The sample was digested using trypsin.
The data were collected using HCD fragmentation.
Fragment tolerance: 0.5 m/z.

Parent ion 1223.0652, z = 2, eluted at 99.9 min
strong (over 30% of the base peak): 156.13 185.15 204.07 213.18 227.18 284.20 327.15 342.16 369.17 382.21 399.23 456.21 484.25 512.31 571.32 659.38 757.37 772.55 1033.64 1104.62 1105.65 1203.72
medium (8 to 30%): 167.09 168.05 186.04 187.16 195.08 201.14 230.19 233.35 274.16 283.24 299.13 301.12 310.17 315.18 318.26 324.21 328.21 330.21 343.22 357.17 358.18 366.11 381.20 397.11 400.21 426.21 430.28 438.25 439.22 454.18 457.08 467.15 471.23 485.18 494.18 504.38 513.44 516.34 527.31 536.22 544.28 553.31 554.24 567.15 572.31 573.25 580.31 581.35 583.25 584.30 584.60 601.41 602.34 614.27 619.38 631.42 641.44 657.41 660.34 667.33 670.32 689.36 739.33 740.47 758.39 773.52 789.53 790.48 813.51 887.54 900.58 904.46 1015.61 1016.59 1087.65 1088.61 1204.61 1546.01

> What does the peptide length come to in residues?
The peptide has 22 residues.

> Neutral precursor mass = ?
Subtract 1.00728 from the m/z and multiply the result by 2: 2444.116 Da.

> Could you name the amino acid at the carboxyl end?
Histidine (H)

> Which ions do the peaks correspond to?
156.13 -> y1 +H, 327.15 -> y3 +NG, 456.21 -> y4 +E, 571.32 -> y5 +D, 670.32 -> y6 +V, 757.37 -> y7 +S, 904.46 -> y8 +F, 1033.64 -> y9 +E, 1104.62 -> y10 +A, 1203.72 -> y11 +V, 602.34 -> y11 2+, 342.16 -> b3 +DPE, 399.23 -> b4 +G, 512.31 -> b5 +L, 659.38 -> b6 +F, 772.55 -> b7 +L, 900.58 -> b8 +Q, 1015.61 -> b9 +D, 310.17 -> y3-NH3, 438.25 -> y4-H2O, 439.22 -> y4-NH3, 553.31 -> y5-H2O, 739.33 -> y7-H2O, 324.21 -> b3-H2O, 381.20 -> b4-H2O, 641.44 -> b6-H2O, 185.15 -> a2, 631.42 -> a6, 195.08 -> b2-H2O or y2-H2O, 213.18 -> y2 or b2, 400.21 -> b4 M+1, 513.44 -> b5 M+1, 572.31 -> y5 M+1, 660.34 -> b6 M+1, 758.39 -> y7 M+1, 1204.61 -> y11 M+1

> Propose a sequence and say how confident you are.
DPEGLFLQDNIVAEFSVDENGH [99%]

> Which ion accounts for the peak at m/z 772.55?
The ion b7 accounts for m/z 772.55: the first 7 residues (DPEGLFL), charge 1+.

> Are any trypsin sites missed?
Missed sites: 0.

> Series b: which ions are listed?
b3, b4, b5, b6, b7, b8 and b9.